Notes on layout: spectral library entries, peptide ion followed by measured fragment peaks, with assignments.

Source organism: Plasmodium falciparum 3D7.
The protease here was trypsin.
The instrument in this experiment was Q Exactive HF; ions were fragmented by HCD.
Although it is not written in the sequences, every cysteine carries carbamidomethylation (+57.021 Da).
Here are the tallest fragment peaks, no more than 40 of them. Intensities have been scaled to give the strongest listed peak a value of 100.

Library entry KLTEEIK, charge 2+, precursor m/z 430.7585
72.082(14.0)
84.081(100.0) <immonium K-17>
86.097(34.8) <immonium L/I>
101.108(5.2) <a1>
110.072(72.6)
120.081(6.9)
129.103(57.5) <y1-18>
130.087(13.4) <y1-17>
147.113(23.6) <y1>
158.093(4.6)
164.119(6.5)
166.062(36.4)
175.119(26.0)
185.165(7.1)
197.165(10.4)
209.140(13.2)
219.867(9.8)
219.894(11.1)
220.109(19.4)
231.098(6.5)
237.135(47.8)
239.114(7.5)
242.186(4.6) <b2>
260.198(19.4) <y2>
287.135(4.1)
360.141(16.2)
371.229(5.5) <y3-18>
371.686(32.5)
380.691(13.7)
389.241(4.4) <y3>
421.220(4.2)
422.247(5.9) <precursor-17^2>
434.207(5.9)
473.224(9.4)
522.268(17.4)
579.292(4.7)
619.331(18.5) <y5>
623.316(49.6)
633.301(11.2)
732.418(13.2) <y6>
ID confidence: 98%

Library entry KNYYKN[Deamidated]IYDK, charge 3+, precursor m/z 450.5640
101.071(5.8)
102.055(6.7)
110.071(32.4)
120.081(11.3)
129.102(100.0) <y1-18>
130.087(11.9) <y1-17>
136.076(25.1) <immonium Y>
143.118(5.3)
147.113(15.3) <y1>
166.061(6.3)
175.119(15.3)
184.107(6.3)
186.087(4.2)
187.144(36.9)
195.089(5.1)
198.124(4.3)
200.139(6.6)
204.134(6.0)
209.092(14.2)
215.139(5.3)
220.565(10.5)
226.118(6.2) <b2-17>
228.134(4.2)
235.118(21.5)
262.138(5.3) <y2>
265.117(5.3)
286.188(6.0)
302.149(4.0)
341.192(7.5)
350.707(13.9)
400.230(4.7)
408.226(4.7)
415.878(12.2)
425.203(5.4) <y3>
448.229(4.9)
456.217(4.2)
472.742(10.2) <y7^2>
554.273(28.8) <y8^2>
687.377(12.3)
749.370(5.6)
ID confidence: 95%